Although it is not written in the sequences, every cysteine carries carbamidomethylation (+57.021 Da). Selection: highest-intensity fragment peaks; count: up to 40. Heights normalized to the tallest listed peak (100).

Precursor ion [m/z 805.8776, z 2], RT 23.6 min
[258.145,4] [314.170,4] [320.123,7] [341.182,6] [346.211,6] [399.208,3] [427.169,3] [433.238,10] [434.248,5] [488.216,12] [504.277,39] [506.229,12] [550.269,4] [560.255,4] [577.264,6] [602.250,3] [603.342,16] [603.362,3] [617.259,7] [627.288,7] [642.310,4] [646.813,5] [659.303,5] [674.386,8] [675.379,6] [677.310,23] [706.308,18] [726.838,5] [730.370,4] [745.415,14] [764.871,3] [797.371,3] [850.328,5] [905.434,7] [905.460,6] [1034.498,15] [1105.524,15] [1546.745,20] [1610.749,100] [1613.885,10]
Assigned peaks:
precursor: 1610.749
y6: 504.277
y14^2: 677.310
b7: 706.308
y7: 603.342
y11: 1034.498
y12: 1105.524
y9: 745.415
b5-H2O: 488.216
b5: 506.229
y5: 433.238
y8: 674.386
y10: 905.460
b6: 577.264
b4-H2O: 341.182
y4: 346.211
y15^2: 726.838
b7-CH4SO: 642.310
b3: 258.145
precursor-NH3^2: 797.371
ID: ASVTM[Oxidation]AECAAVASGAAK - 99%
Formula: C64H111N19O25S2 | Cleavages seen: 11 of 16 | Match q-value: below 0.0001 | Protein match: NADH-quinone oxidoreductase (nuoG, A0A0H3C8S6) | Taxon: Caulobacter vibrioides

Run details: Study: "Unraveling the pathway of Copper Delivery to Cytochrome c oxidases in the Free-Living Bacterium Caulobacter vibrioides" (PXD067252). Organism of origin: Caulobacter vibrioides NA1000. Sample conditions: strain: NA1000; material: whole cells. Enzymatic digestion was performed using trypsin. Tandem mass spectra were obtained on timsTOF Pro.